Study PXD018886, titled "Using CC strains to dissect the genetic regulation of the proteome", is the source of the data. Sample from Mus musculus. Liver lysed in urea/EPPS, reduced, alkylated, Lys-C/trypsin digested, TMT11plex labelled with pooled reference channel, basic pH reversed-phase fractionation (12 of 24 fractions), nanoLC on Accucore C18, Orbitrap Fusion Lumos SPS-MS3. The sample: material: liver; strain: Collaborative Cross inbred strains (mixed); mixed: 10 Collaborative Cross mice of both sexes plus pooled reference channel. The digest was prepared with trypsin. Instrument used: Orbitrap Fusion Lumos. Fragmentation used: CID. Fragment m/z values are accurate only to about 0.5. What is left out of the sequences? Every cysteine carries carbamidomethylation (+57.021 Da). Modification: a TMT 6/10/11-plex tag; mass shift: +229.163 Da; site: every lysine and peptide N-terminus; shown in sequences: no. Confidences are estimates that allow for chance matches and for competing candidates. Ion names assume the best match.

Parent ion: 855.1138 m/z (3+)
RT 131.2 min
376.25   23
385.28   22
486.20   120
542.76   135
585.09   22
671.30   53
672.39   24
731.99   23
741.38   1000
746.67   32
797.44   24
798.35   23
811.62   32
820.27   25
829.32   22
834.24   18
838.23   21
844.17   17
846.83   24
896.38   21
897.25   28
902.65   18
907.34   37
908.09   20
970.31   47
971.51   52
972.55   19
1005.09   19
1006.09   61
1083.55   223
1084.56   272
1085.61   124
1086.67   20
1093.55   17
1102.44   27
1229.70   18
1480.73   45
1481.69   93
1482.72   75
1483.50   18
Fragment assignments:
| m/z | ion |
|---|---|
| 896.38 | y8 |
| 1480.73 | y13 |
| 797.44 | y14^2+ +L |
| 671.30 | b4 |
| 970.31 | b7 +PMA |
| 486.20 | b7^2+ |
| 1083.55 | b8 +L |
| 542.76 | b8^2+ |
| 731.99 | y13-H2O^2+ |
| 672.39 | b4 isotope |
Best candidate: LLSQPMALPPCTEPTFQGLPH, probability 0.60; or something unlisted, probability 0.40